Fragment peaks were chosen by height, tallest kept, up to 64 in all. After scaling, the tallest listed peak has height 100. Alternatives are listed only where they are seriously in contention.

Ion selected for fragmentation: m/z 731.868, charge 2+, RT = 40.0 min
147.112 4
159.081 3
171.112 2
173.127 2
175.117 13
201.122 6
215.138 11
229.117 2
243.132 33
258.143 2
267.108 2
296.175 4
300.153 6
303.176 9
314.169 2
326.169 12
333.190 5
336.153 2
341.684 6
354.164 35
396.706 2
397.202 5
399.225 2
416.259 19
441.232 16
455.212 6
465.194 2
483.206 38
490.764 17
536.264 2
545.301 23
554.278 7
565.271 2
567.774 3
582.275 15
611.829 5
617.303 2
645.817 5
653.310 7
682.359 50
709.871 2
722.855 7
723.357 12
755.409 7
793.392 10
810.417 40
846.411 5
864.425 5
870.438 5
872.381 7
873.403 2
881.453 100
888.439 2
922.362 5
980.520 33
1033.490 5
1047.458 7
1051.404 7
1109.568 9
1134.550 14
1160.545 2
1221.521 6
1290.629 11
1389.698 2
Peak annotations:
ion	m/z
y7	881.45
y5	682.36
y6	810.42
b4	483.21
b3	354.16
y8	980.52
internal-EL	243.13
y4	545.30
y3	416.26
y8++	490.76
y7++	441.23
b5	582.28
y1	175.12
prec-NH3++	723.36
a3	326.17
internal-EL-CO	215.14
y6-NH3	793.39
y9	1109.57
y2	303.18
prec-H2O++	722.86
b9	1047.46
a5	554.28
b6	653.31
internal-EVA	300.15
internal-EV-CO	201.12
a4	455.21
y7-NH3	864.43
y10++	611.83
y6-NH3++	397.20
internal-EV	229.12
b4-H2O	465.19
internal-HE	267.11
y6-H2O++	396.71
b10	1160.55
b3-H2O	336.15
internal-VA	171.11
Top hit: [-17.0265]-QELEVAQHELQR (99%)
Calculated mass: 1461.7212 Da
Intensity explained: 82%
Bond coverage: 10 of 11
Measured neutral mass: 1461.721 Da
Order not shown by the fragments: Q1-E2

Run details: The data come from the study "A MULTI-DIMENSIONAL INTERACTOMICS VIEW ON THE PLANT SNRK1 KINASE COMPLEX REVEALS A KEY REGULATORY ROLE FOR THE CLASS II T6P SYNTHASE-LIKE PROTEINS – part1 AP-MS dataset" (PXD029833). Sample from Arabidopsis thaliana. The enzyme used for digestion was trypsin.